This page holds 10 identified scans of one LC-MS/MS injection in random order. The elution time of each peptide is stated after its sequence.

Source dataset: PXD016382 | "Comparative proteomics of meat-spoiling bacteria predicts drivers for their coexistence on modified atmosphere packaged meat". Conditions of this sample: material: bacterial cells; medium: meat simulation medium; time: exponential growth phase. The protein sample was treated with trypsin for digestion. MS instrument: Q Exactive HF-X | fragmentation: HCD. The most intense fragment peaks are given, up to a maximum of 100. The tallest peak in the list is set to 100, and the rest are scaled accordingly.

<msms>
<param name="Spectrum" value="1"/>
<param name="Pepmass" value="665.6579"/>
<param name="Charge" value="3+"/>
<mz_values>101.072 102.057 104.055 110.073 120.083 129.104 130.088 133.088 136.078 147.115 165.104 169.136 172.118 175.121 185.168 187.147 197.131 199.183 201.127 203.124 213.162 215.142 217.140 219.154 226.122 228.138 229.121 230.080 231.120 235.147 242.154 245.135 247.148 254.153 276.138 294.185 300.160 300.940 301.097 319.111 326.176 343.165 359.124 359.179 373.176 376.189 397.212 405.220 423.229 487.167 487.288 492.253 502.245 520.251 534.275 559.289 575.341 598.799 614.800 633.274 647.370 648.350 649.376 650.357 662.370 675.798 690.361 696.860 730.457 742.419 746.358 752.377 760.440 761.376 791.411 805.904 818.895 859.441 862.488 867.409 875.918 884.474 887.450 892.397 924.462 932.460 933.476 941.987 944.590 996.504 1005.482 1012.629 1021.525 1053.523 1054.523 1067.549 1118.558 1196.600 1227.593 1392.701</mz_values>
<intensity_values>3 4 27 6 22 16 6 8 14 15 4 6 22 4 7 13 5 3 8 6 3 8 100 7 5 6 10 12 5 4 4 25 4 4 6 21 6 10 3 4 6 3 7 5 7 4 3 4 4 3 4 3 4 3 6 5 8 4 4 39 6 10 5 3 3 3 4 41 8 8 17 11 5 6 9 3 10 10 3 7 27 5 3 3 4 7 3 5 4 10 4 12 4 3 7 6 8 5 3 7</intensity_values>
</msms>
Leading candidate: MLNDEPVEAHILPC[+57.0215]GGDK [99%]
Peak assignments: 102.057 is Imm-E, 104.055 is Imm-M, 110.073 is Imm-H, 129.104 is y1-H2O, 130.088 is y1-NH3, 147.115 is y1, 169.136 is PV-CO internal, 197.131 is PV internal, 201.127 is VE-CO internal, 217.140 is a2, 228.138 is LN internal, 229.121 is VE internal, 230.080 is ND internal, 245.135 is b2, 300.160 is VEA internal, 326.176 is EPV internal, 343.165 is LND internal, 359.124 is NDE internal, 359.179 is b3, 376.189 is y4, 397.212 is PVEA internal, 487.167 is PC[+57.0215]GGD internal, 534.275 is y10^2, 598.799 is y11^2, 633.274 is y6, 696.860 is y13^2, 746.358 is y7, 752.377 is y14-H2O^2, 761.376 is y14^2, 818.895 is y15^2, 859.441 is y8, 867.409 is b16^2, 875.918 is y16^2, 932.460 is y17^2, 996.504 is y9, 1067.549 is y10, 1392.701 is y13
tR = 45.5 min

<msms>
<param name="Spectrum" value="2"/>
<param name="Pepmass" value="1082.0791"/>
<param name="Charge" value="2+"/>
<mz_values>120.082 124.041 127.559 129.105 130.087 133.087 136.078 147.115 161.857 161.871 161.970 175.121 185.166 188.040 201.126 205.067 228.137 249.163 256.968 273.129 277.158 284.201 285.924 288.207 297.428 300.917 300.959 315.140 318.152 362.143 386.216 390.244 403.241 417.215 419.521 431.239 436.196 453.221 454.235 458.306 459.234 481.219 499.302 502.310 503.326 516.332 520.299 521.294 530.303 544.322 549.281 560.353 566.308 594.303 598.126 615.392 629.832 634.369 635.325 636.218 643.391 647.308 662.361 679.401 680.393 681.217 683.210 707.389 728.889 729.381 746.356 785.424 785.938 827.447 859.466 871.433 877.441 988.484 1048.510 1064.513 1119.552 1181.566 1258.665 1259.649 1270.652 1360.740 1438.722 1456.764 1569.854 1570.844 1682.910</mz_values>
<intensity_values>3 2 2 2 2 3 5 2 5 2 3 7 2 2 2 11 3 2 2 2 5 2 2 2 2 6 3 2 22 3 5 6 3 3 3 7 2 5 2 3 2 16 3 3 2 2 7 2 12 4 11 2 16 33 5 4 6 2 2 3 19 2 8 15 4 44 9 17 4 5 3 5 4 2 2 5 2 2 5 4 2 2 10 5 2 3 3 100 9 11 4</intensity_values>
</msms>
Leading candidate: GM[+15.9949]LYLIPTPIGNLEDMTIR [99%]
Peak assignments: 136.078 is Imm-Y, 175.121 is y1, 205.067 is b2, 228.137 is NL internal, 249.163 is LY-CO internal, 277.158 is LY internal, 288.207 is y2, 318.152 is b3, 390.244 is LYL internal, 453.221 is a4, 481.219 is b4, 503.326 is LYLI internal, 520.299 is y4, 530.303 is b5-CH4SO, 566.308 is a5, 594.303 is b5, 629.832 is y11^2, 635.325 is y5, 643.391 is b6-CH4SO, 707.389 is b6, 728.889 is y13^2, 746.356 is y6-H2O, 785.424 is y14^2, 1048.510 is y9, 1258.665 is y11, 1456.764 is y13, 1569.854 is y14, 1570.844 is y14 13C, 1682.910 is y15
tR = 65.5 min

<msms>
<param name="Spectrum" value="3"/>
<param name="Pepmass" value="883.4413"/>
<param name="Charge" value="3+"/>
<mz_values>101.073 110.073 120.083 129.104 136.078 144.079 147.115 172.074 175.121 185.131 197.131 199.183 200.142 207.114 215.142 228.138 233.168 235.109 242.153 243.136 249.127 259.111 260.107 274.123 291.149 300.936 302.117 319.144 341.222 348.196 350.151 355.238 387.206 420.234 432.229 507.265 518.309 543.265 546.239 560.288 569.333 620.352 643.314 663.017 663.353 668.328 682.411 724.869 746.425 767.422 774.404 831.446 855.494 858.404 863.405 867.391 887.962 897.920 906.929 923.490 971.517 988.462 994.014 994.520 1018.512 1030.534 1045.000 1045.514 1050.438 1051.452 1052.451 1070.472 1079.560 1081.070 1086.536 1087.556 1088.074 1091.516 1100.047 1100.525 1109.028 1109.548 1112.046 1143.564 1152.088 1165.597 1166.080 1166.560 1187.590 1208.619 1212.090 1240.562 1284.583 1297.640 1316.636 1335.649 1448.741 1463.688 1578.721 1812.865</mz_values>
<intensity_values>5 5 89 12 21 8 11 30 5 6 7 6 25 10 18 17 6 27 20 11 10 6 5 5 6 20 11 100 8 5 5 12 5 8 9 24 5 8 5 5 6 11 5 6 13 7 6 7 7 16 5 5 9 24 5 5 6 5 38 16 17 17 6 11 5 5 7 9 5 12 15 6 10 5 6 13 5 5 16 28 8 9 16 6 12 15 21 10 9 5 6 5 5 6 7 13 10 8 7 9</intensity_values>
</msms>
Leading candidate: NGFIQIYPHDFETDGFFISC[+57.0215]LK [90%]
Peak assignments: 101.073 is Imm-Q, 110.073 is Imm-H, 120.083 is Imm-F, 129.104 is y1-H2O, 136.078 is Imm-Y, 144.079 is a2, 147.115 is y1, 172.074 is b2, 242.153 is IQ internal, 291.149 is a3, 302.117 is b3-NH3, 319.144 is b3, 350.151 is PHD internal, 355.238 is IQI internal, 420.234 is y3, 432.229 is b4, 507.265 is y4, 543.265 is b5-NH3, 560.288 is b5, 620.352 is y5, 767.422 is y6, 858.404 is y14^2, 897.920 is y15-H2O^2, 906.929 is y15^2, 971.517 is y8, 988.462 is y16^2, 1045.000 is y17^2, 1086.536 is y9, 1100.525 is y18-NH3^2, 1109.028 is y18^2, 1187.590 is y10, 1316.636 is y11, 1463.688 is y12, 1578.721 is y13, 1812.865 is y15
Another precursor seems to contribute: YAIENDVANLVLGAQDHAIGFYEK, 3+, precursor 884.12. Ions: 235.109 is b2, 348.196 is b3, 643.314 is y5, 1335.649 is y12, 1448.741 is y13
tR = 62.0 min

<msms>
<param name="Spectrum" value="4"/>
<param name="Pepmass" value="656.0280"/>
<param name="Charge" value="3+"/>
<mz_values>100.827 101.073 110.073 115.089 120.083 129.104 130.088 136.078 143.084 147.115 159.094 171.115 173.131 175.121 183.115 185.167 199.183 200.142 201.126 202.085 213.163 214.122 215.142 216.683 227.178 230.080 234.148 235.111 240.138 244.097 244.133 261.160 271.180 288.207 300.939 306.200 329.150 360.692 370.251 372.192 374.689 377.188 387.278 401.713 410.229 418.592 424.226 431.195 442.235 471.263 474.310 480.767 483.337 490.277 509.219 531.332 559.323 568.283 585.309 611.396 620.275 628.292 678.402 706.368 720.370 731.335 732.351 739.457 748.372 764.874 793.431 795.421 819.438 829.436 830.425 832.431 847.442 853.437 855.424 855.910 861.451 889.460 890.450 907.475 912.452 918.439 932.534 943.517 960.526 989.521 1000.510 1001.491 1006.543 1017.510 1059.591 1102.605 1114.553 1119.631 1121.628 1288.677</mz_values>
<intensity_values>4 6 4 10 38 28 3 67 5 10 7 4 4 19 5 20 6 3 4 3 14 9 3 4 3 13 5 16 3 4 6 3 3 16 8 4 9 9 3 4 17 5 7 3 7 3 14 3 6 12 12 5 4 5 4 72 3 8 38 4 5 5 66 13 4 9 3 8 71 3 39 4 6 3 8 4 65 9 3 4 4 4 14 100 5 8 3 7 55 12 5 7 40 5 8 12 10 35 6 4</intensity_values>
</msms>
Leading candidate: KDGAVNYVLVNDFGSVIR [99%]
Peak assignments: 120.083 is Imm-F, 136.078 is Imm-Y, 171.115 is AV internal, 175.121 is y1, 185.167 is VL-CO internal, 202.085 is ND-CO internal, 213.163 is VL internal, 214.122 is VN internal, 230.080 is ND internal, 244.097 is DGA internal, 244.133 is b2, 271.180 is y2-NH3, 288.207 is y2, 329.150 is VND internal, 370.251 is y3-NH3, 372.192 is b4, 374.689 is b7^2, 377.188 is VNY internal, 387.278 is y3, 424.226 is b8^2, 442.235 is LVND internal, 471.263 is b5, 474.310 is y4, 480.767 is b9^2, 531.332 is y5, 568.283 is b6-NH3, 585.309 is b6, 678.402 is y6, 748.372 is b7, 793.431 is y7, 829.436 is b8-H2O, 847.442 is b8, 889.460 is y8-H2O, 890.450 is y8-NH3, 907.475 is y8, 932.534 is a9, 960.526 is b9, 989.521 is y9-NH3, 1006.543 is y9, 1059.591 is b10, 1102.605 is y10-NH3, 1119.631 is y10, 1288.677 is b12
tR = 56.3 min

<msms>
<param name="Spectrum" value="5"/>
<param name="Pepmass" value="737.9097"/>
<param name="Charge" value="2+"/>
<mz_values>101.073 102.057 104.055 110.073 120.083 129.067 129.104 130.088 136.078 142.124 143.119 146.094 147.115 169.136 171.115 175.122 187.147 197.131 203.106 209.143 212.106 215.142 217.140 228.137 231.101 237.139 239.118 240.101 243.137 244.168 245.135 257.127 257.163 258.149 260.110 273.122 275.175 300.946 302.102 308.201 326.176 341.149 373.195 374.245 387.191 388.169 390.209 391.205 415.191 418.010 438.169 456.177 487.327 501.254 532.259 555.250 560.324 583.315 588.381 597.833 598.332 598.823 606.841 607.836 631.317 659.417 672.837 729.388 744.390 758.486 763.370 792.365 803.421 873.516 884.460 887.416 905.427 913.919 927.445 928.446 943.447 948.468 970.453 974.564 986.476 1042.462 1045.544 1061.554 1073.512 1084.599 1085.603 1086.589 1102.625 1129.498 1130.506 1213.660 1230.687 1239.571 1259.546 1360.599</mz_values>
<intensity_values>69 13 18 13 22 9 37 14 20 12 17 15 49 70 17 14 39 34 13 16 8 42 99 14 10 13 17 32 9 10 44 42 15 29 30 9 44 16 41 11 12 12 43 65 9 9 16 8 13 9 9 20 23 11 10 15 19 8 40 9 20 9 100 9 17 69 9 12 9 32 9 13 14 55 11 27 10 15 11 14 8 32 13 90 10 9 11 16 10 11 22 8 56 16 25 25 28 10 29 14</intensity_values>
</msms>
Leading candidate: LMQQTDVATIVQK [99%]
Peak assignments: 101.073 is Imm-Q, 104.055 is Imm-M, 129.104 is y1-H2O, 130.088 is y1-NH3, 143.119 is VA-CO internal, 147.115 is y1, 171.115 is VA internal, 187.147 is TI-CO internal, 197.131 is TI-H2O internal, 215.142 is TI internal, 217.140 is a2, 228.137 is VQ internal, 245.135 is b2, 257.127 is QQ internal, 257.163 is y2-H2O, 258.149 is y2-NH3, 260.110 is MQ internal, 275.175 is y2, 373.195 is b3, 374.245 is y3, 387.191 is TDVA internal, 388.169 is MQQ internal, 487.327 is y4, 501.254 is b4, 588.381 is y5, 606.841 is y11-H2O^2, 659.417 is y6, 758.486 is y7, 873.516 is y8, 974.564 is y9, 1085.603 is y10-NH3, 1102.625 is y10, 1213.660 is y11-NH3, 1230.687 is y11
tR = 43.6 min

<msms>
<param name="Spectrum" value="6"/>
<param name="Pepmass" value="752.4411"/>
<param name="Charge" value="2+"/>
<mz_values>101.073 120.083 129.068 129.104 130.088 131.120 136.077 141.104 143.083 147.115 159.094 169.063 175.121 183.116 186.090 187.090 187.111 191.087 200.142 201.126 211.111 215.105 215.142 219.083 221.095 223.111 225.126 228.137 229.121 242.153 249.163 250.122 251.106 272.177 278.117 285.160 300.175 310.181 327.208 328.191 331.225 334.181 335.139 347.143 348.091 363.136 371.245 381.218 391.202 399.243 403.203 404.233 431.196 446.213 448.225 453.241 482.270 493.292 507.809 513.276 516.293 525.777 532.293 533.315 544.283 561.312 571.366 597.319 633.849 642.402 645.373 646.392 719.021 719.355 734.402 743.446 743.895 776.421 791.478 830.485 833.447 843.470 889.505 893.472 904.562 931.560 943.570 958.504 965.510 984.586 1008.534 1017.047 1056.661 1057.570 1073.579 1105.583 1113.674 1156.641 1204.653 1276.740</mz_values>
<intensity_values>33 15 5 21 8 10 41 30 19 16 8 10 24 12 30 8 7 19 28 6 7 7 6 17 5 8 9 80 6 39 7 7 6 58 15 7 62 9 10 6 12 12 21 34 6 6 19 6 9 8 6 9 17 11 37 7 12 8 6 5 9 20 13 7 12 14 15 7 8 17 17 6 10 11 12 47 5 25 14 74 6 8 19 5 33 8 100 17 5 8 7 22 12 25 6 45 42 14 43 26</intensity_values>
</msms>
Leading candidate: INYGILSTASIVPR [99%]
Peak assignments: 136.077 is Imm-Y, 175.121 is y1, 200.142 is a2, 211.111 is b2-NH3, 228.137 is b2, 272.177 is y2, 334.181 is YGI internal, 335.139 is NYG internal, 371.245 is y3, 391.202 is b3, 431.196 is b4-NH3, 448.225 is b4, 533.315 is a5, 544.283 is b5-NH3, 561.312 is b5, 571.366 is y5, 642.402 is y6, 743.446 is y7, 830.485 is y8, 943.570 is y9, 1056.661 is y10, 1113.674 is y11, 1276.740 is y12
Another precursor seems to contribute: SMQVVDTFITAYK, 2+, precursor 751.89. Ions: 147.115 is y1, 219.083 is b2, 310.181 is y2, 347.143 is b3, 381.218 is y3, 446.213 is b4, 482.270 is y4, 843.470 is y7, 958.504 is y8, 1057.570 is y9, 1156.641 is y10
tR = 56.5 min

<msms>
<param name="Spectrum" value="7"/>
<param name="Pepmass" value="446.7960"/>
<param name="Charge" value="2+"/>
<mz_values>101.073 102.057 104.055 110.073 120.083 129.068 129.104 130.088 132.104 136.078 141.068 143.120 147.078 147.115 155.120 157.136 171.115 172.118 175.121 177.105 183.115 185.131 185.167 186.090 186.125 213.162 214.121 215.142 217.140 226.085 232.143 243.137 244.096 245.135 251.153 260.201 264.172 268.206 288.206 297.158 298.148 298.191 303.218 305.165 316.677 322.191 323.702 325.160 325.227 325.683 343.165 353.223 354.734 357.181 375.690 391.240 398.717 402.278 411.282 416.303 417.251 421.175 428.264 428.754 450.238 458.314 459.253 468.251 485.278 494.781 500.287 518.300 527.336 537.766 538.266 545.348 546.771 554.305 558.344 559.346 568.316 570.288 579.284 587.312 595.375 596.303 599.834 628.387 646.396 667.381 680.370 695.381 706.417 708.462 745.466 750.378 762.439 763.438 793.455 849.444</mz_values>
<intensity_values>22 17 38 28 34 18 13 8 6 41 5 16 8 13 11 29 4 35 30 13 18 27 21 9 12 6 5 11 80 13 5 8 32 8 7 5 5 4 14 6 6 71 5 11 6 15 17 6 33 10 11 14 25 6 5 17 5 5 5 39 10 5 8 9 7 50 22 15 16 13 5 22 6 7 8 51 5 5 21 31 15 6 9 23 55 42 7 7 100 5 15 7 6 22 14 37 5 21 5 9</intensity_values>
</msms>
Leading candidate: ALIHGLIR [98%]
Peak assignments: 110.073 is Imm-H, 157.136 is a2, 175.121 is y1, 185.131 is b2, 288.206 is y2, 298.191 is y5^2, 354.734 is y6^2, 458.314 is y4, 595.375 is y5, 708.462 is y6
Another precursor seems to contribute: MIENVYQHFR, 3+, precursor 446.23. Ions: 245.135 is b2, 322.191 is y2, 459.253 is y3, 587.312 is y4, 750.378 is y5, 849.444 is y6
tR = 41.5 min

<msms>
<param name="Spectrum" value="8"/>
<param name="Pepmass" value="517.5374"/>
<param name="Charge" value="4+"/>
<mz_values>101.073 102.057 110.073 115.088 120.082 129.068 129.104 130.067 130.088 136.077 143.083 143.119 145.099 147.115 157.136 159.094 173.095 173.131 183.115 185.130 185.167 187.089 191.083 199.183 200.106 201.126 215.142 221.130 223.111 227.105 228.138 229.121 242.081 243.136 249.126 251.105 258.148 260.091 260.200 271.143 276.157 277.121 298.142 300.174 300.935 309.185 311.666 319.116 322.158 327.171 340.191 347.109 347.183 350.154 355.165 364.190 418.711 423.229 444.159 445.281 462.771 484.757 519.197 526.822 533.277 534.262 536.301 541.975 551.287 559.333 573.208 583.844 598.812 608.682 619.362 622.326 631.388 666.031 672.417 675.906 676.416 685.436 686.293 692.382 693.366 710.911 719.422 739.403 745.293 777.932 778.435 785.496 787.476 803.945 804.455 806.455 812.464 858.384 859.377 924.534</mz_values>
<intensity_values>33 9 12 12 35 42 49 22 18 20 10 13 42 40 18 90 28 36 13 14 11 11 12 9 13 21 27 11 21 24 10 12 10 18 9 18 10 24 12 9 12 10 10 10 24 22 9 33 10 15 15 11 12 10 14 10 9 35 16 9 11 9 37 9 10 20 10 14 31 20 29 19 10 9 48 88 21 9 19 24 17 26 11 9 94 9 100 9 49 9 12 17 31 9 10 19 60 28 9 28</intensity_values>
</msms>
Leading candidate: AGDSLWSIANKHGVSVANLK [98%]
Peak assignments: 101.073 is a2, 110.073 is Imm-H, 129.068 is b2, 129.104 is y1-H2O, 130.088 is y1-NH3, 147.115 is y1, 159.094 is Imm-W, 242.081 is GDS-H2O internal, 258.148 is SVA internal, 260.091 is GDS internal, 260.200 is y2, 445.281 is y4, 462.771 is y9^2, 526.822 is y10^2, 541.975 is y15^3, 583.844 is y11^2, 608.682 is y17^3, 619.362 is y12^2, 631.388 is y6, 666.031 is y19^3, 675.906 is y13^2, 710.911 is y14-NH3^2, 719.422 is y14^2, 787.476 is y8, 803.945 is y15-NH3^2, 812.464 is y15^2, 924.534 is y9
tR = 49.5 min

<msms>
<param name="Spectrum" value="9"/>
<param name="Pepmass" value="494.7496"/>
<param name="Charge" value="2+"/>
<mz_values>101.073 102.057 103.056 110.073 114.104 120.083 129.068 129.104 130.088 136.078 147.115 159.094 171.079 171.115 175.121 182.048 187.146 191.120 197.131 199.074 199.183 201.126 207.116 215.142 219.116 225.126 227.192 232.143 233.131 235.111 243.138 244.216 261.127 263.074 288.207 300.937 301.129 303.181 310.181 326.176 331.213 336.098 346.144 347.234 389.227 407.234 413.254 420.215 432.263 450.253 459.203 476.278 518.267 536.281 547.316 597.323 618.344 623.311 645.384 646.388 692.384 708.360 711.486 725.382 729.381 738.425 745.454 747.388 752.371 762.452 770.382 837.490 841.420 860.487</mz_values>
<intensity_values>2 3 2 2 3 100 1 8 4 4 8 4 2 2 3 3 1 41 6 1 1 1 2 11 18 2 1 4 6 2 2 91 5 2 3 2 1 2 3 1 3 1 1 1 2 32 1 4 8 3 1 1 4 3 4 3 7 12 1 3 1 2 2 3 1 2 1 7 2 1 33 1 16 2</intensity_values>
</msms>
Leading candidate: FAFSEPYK [99%]
Peak assignments: 102.057 is Imm-E, 120.083 is Imm-F, 129.104 is y1-H2O, 130.088 is y1-NH3, 136.078 is Imm-Y, 147.115 is y1, 191.120 is a2, 207.116 is FS-CO internal, 219.116 is b2, 233.131 is PY-CO internal, 235.111 is FS internal, 261.127 is PY internal, 310.181 is y2, 407.234 is y3, 518.267 is y4-H2O, 536.281 is y4, 623.311 is y5, 752.371 is y6-H2O, 770.382 is y6, 841.420 is y7
Another precursor seems to contribute: EIEWTVGR, 2+, precursor 495.26. Ions: 175.121 is y1, 232.143 is y2, 243.138 is b2, 331.213 is y3, 432.263 is y4, 618.344 is y5, 747.388 is y6
tR = 44.6 min

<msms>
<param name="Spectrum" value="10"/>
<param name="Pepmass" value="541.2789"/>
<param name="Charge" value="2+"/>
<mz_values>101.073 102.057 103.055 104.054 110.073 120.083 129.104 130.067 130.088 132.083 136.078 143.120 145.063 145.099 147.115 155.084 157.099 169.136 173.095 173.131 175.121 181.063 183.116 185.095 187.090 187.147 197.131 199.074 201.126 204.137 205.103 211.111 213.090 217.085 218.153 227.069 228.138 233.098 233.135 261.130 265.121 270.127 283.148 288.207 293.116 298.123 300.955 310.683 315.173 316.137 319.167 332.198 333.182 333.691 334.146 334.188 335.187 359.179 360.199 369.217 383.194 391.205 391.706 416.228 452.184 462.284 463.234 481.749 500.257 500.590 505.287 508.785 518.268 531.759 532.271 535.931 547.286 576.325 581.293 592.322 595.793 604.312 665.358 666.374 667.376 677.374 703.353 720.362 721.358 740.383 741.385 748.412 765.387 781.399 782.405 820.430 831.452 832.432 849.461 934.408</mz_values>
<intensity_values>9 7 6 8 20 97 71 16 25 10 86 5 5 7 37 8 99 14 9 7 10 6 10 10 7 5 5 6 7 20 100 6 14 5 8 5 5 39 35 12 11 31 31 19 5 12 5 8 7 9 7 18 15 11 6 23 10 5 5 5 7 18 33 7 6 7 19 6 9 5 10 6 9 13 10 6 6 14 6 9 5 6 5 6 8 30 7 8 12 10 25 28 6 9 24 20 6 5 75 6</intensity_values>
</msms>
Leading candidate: TMTATLMNAK [99%]
Peak assignments: 104.054 is Imm-M, 129.104 is y1-H2O, 130.088 is y1-NH3, 147.115 is y1, 201.126 is y2-NH3, 205.103 is a2, 218.153 is y2, 233.098 is b2, 315.173 is y3-NH3, 316.137 is b3-H2O, 332.198 is y3, 334.146 is b3, 359.179 is LMN internal, 416.228 is y8-H2O^2, 481.749 is y9-H2O^2, 532.271 is p-H2O^2, 576.325 is y5, 677.374 is y6, 748.412 is y7, 831.452 is y8-H2O, 832.432 is y8-NH3, 849.461 is y8
Another precursor seems to contribute: M[+15.9949]IVESPNFK, 2+, precursor 540.78. Ions: 261.130 is b2, 360.199 is b3, 505.287 is y4, 721.358 is y6, 820.430 is y7
tR = 39.9 min